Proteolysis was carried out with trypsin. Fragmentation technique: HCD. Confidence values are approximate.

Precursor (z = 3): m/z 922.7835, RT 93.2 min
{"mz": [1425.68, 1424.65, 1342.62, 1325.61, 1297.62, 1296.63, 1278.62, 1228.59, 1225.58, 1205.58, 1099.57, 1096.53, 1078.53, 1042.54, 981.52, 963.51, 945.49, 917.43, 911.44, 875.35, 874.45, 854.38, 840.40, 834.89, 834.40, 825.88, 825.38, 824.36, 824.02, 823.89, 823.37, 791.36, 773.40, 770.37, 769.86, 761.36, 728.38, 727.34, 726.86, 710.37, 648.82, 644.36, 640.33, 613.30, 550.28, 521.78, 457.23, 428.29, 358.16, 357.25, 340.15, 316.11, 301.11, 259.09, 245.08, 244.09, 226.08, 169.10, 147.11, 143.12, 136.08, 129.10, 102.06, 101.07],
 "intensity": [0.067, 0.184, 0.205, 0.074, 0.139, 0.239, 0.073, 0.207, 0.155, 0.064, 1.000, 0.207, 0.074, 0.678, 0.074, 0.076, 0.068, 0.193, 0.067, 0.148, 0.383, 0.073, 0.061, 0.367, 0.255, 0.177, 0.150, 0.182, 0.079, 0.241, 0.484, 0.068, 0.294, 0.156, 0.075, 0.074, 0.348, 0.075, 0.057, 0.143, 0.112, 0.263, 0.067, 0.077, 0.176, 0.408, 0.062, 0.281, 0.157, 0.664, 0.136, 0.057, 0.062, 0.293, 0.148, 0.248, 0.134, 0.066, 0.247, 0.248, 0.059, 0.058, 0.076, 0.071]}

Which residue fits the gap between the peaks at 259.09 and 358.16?
The observed gap, 99.07, agrees with the residue mass of valine (V), 99.07.

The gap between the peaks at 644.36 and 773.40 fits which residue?
The residue matching the gap of 129.04 is glutamate (E), residue mass 129.04.

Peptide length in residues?
Length: 25 residues.

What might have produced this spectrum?
1) EEVVKEPK(+42.01)DEAQNEGPATESEAPLK [probable]
2) EEVVK(+42.01)EPKDEAQNEGPATESEAPLK [unlikely]
Same sequence; the site is what is uncertain.

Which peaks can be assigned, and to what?
101.07 (Imm-Q) | 102.06 (a1) | 129.10 (y1-H2O) | 143.12 (Imm-K(ac)) | 147.11 (y1) | 169.10 (int(PA)) | 226.08 (int(NE-H2O)) | 244.09 (int(NE)) | 245.08 (int(DE)) | 259.09 (b2) | 301.11 (int(NEG)) | 316.11 (int(DEA)) | 340.15 (b3-H2O) | 357.25 (y3) | 358.16 (b3) | 428.29 (y4) | 457.23 (b4) | 521.78 (y10²⁺) | 550.28 (y11²⁺) | 613.30 (b10²⁺) | 644.36 (y6) | 648.82 (b11²⁺) | 726.86 (y14-H2O²⁺) | 727.34 (y14-NH3²⁺) | 761.36 (b13-NH3²⁺) | 769.86 (b13²⁺) | 773.40 (y7) | 825.38 (b14-H2O²⁺) | 825.88 (b14-NH3²⁺) | 834.40 (b14²⁺) | 834.89 (b14²⁺ 13C) | 854.38 (b15-NH3²⁺) | 874.45 (y8) | 911.44 (b16²⁺) | 945.49 (y9) | 963.51 (b8-H2O) | 981.52 (b8) | 1042.54 (y10) | 1078.53 (b9-H2O) | 1099.57 (y11) | 1225.58 (b10) | 1228.59 (y12) | 1278.62 (b11-H2O) | 1296.63 (b11) | 1325.61 (y13-NH3)

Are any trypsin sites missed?
No cut occurred after K5, so the count is 1.

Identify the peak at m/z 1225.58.
Assignment for m/z 1225.58: b10, i.e. the first 10 residues (EEVVKEPKDE), charge 1+.

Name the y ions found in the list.
y1, y3, y4, y6, y7, y8, y9, y10, y11 and y12.

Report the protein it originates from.
Cell cycle and apoptosis regulator protein 2 (CCAR2, Q8N163), residues 592 to 616.